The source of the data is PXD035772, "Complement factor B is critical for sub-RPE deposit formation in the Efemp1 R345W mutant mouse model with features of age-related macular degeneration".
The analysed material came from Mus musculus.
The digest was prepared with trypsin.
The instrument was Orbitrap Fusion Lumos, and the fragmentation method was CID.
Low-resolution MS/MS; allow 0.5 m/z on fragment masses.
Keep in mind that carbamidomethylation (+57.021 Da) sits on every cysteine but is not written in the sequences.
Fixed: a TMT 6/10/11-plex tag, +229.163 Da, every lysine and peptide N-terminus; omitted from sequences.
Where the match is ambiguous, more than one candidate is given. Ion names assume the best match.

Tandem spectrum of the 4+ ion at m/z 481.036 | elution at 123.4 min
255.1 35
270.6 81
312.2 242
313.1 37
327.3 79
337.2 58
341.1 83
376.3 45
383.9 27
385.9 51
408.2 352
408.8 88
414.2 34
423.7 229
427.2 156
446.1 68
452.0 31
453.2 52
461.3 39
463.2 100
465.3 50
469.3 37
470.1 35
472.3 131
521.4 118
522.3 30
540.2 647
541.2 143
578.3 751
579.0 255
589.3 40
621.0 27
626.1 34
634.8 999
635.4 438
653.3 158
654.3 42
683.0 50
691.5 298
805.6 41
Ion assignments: {"y(2) +HR": 312.2, "y(3) +D": 427.2, "y(4) +L": 540.2, "y(4)++": 270.6, "y(5) +L": 653.3, "y(5)++": 327.3, "y(6)++ +I": 383.9, "b(3)++ +DLK": 408.2, "b(5)++ +PE": 521.4, "b(6)++ +N": 578.3, "b(7)++ +I": 634.8, "b(8)++ +L": 691.5, "b(10)++ +LD": 805.6, "y(4) 13C": 541.2, "y(5) 13C": 654.3}
Shortlist:
1. DLKPENILLDHR (prob. 0.50)
2. DLKPENLILDHR (prob. 0.50)
The sequence fits with Ile and with Leu.